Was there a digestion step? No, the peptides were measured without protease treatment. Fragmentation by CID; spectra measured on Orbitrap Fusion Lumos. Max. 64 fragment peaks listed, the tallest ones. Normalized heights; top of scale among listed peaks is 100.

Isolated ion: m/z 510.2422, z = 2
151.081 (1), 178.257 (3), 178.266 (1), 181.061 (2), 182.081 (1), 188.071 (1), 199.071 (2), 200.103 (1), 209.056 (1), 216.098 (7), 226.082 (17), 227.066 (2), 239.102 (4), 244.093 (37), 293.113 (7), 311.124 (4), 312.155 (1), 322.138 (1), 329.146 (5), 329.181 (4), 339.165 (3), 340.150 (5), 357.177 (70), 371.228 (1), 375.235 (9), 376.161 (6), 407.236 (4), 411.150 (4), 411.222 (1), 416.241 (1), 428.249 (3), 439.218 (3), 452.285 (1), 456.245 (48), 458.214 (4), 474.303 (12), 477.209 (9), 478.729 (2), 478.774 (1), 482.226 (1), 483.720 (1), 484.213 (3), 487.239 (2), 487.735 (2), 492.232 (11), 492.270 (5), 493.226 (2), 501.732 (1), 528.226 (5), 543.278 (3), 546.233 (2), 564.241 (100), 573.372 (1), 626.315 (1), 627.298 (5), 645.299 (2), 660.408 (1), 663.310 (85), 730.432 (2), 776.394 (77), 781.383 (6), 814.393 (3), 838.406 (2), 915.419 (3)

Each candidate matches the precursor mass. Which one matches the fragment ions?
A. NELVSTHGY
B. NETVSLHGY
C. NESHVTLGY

Pick A, NELVSTHGY. b and y ion matches: 13 for A, 7 for B and 6 for C.

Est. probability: 0.99
Peak annotations:
  564.241 y5+
  663.310 y6+
  776.394 y7+
  357.177 b3+
  456.245 b4+
  244.093 b2+
  226.082 b2-H2O+
  477.209 y4+
  216.098 a2+
  781.383 b7+
  376.161 y3+
  340.150 b3-NH3+
  627.298 b6-NH3+
  329.181 a3+
  239.102 y2+
  543.278 b5+
  439.218 b4-NH3+
  339.165 b3-H2O+
  428.249 a4+
  546.233 y5-H2O+
  227.066 b2-NH3+
  645.299 y6-H2O+
  838.406 b8+
  501.732 precursor-NH3++
  182.081 y1+
  626.315 b6-H2O+
Probably co-isolated: ETESVVSLR [z=2] - y3+ 375.235, y4+ 474.303, y5+ 573.372, y6+ 660.408